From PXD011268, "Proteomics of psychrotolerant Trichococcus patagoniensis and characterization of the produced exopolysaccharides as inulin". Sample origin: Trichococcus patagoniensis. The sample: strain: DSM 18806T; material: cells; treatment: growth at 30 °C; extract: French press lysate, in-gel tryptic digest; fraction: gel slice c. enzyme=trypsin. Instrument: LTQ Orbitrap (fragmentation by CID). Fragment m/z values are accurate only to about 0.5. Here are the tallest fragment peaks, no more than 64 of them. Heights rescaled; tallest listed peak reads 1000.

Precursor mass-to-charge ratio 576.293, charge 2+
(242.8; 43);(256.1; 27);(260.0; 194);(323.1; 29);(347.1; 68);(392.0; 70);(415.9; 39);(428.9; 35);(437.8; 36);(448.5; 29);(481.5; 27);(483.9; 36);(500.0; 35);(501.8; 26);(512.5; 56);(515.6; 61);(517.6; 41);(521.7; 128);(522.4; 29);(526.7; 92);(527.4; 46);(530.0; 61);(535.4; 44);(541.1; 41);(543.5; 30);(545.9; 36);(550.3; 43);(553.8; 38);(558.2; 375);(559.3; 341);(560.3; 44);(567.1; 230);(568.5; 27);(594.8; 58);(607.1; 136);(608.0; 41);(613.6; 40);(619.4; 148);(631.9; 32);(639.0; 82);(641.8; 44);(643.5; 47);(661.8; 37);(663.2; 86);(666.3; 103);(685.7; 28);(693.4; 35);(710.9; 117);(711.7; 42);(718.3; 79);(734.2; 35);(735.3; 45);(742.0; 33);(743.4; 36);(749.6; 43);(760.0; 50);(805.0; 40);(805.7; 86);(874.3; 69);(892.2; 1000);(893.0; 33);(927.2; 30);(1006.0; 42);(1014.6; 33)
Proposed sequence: VC(+57.02)SSVNIGSTK (prob. 99%)
PTMs: carbamidomethylation on C2; Molecular formula: C46H82N14O18S; Matched intensity: 38%; Species: Trichococcus patagoniensis; Precursor neutral mass: 1150.571 Da
Explained peaks: 892.2 -> y9+, 567.1 -> p-H2O++, 260.0 -> b2+, 619.4 -> y6+, 526.7 -> y10++, 718.3 -> y7+, 392.0 -> y4+, 874.3 -> y9-H2O+, 347.1 -> b3+